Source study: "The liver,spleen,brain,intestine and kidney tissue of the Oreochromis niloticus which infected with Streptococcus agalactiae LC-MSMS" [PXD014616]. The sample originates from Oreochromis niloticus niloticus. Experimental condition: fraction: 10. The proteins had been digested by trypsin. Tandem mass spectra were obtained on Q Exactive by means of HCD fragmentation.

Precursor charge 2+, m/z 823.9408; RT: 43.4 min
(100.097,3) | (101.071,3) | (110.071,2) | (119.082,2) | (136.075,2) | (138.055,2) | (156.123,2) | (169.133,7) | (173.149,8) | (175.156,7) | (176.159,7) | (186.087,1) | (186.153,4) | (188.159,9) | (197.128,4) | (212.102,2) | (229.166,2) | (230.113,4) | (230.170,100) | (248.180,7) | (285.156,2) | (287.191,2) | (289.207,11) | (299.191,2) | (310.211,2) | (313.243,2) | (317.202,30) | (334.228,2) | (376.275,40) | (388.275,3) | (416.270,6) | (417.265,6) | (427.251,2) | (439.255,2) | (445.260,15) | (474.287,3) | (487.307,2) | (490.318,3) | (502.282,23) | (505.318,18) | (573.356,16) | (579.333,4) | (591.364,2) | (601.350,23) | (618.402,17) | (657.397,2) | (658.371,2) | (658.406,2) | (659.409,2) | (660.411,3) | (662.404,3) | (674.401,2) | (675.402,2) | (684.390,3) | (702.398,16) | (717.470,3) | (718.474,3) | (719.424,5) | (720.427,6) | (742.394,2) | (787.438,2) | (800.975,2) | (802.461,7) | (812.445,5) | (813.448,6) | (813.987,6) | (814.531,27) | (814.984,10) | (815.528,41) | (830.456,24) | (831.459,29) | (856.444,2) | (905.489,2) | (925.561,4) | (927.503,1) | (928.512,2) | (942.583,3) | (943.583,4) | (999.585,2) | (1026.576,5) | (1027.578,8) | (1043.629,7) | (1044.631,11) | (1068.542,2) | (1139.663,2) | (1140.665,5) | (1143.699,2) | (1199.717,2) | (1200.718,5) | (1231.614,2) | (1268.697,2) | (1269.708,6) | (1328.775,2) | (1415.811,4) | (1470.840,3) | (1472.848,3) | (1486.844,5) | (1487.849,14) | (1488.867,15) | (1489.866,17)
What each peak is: 376.275 -> y1+ +K(tmt) | 490.318 -> y3+ +GG | 591.364 -> y4+ +T | 662.404 -> y5+ +A | 905.489 -> y7+ +NE | 1068.542 -> y8+ +Y | 1231.614 -> y9+ +Y | 317.202 -> b1+ +(tmt)-S | 416.270 -> b2+ +V | 579.333 -> b3+ +Y | 742.394 -> b4+ +Y | 856.444 -> b5+ +N | 573.356 -> y4-H2O+ | 289.207 -> a1+ | 388.275 -> a2+ | 136.075 -> immonium Y | 230.170 -> whole tag
Assignment: (tmt)-SVYYNEATGGK(tmt) (high)
Bond coverage: 9 of 10
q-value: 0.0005
Observed mass: 1645.867 Da
Termini: one end was not made by the enzyme
Order taken from the database: none